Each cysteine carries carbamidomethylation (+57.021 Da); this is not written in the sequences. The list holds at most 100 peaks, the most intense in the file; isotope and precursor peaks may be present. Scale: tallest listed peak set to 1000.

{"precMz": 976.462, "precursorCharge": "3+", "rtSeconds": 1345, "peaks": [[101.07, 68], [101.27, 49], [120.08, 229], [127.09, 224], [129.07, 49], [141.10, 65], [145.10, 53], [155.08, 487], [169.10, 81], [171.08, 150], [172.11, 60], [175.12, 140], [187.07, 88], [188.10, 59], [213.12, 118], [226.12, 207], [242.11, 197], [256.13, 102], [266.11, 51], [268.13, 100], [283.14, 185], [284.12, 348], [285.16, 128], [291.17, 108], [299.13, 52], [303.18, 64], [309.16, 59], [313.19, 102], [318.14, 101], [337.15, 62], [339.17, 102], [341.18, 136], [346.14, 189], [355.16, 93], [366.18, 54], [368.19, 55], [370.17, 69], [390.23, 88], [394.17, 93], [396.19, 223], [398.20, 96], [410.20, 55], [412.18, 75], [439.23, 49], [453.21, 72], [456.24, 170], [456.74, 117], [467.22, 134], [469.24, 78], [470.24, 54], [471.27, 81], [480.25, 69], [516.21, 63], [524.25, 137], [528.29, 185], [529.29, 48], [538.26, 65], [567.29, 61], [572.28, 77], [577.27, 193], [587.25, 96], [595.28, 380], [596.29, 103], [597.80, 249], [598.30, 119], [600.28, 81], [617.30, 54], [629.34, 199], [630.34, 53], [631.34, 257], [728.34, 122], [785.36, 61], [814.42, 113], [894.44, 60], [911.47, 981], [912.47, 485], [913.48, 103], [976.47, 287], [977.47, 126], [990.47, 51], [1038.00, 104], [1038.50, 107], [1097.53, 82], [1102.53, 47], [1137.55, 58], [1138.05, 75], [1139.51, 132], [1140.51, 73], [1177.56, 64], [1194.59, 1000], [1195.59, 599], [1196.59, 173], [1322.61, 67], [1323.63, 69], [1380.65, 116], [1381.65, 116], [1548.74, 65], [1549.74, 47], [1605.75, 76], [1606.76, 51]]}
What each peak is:
- 1194.59: y13
- 911.47: y10
- 1195.59: y13 13C
- 155.08: b2
- 912.47: y10 13C
- 595.28: b8
- 284.12: internal GEP
- 597.80: y13++
- 120.08: Imm-F
- 127.09: a2
- 396.19: b5
- 226.12: internal PQ
- 629.34: y7
- 242.11: internal P(+15.99)GA
- 577.27: b8-H2O
- 528.29: y6
- 283.14: internal GPQ
- 1196.59: y13 13C2
- 456.24: y10++
- 171.08: internal P(+15.99)G
- 175.12: y1
- 524.25: b7
- 467.22: b6
- 598.30: y13++ 13C
- 456.74: y10++ 13C
- 1381.65: y15 13C
- 1380.65: y15
- 814.42: y9
- 596.29: b8 13C
- 913.48: y10 13C2
- 339.17: internal PP(+15.99)GA
- 256.13: internal TGP
- 268.13: b3
- 355.16: internal PAGE
- 187.07: internal GE
- 1097.53: y12
- 169.10: internal PA
- 471.27: y5
- 600.28: internal P(+15.99)GPQGF
- 1605.75: y18
- 412.18: internal EPGQ
- 453.21: internal P(+15.99)GPQG
- 370.17: internal P(+15.99)GAAG
- 1323.63: y14
- 101.07: Imm-Q
- 1322.61: b15
- 141.10: internal PA-CO
- 1548.74: y17
- 538.26: internal PGQTGP
- 303.18: y3
- 1177.56: y13-NH3
- 567.29: a8
- 894.44: y10-NH3
- 368.19: a5
- 410.20: internal PP(+15.99)GAA
- 630.34: y7 13C
- 299.13: internal GAP(+15.99)G
- 266.11: internal GEP-H2O
- 990.47: b12
- 1606.76: y18 13C
- 129.07: internal GA
- 439.23: a6
- 529.29: y6 13C
- 1549.74: y17 13C
Proposed peptide: GPP(+15.99)GAAGAP(+15.99)GPQGFQGPAGEPGEPGQTGPAGAR
Posterior probability: 60%
Competing matches: GP(+15.99)PGAAGAP(+15.99)GPQGFQGPAGEPGEPGQTGPAGAR, probability 10%
Neutral mass: 2926.364 Da

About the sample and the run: The sample is from Homo sapiens. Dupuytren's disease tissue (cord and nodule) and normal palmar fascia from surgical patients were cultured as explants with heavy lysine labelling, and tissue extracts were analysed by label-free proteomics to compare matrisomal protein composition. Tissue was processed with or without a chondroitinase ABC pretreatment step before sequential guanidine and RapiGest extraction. Conditions of this sample: material: normal palmar fascia explant tissue; clinical group: normal (carpal tunnel surgery control). Digestion of the proteins employed trypsin. MS used: Q Exactive.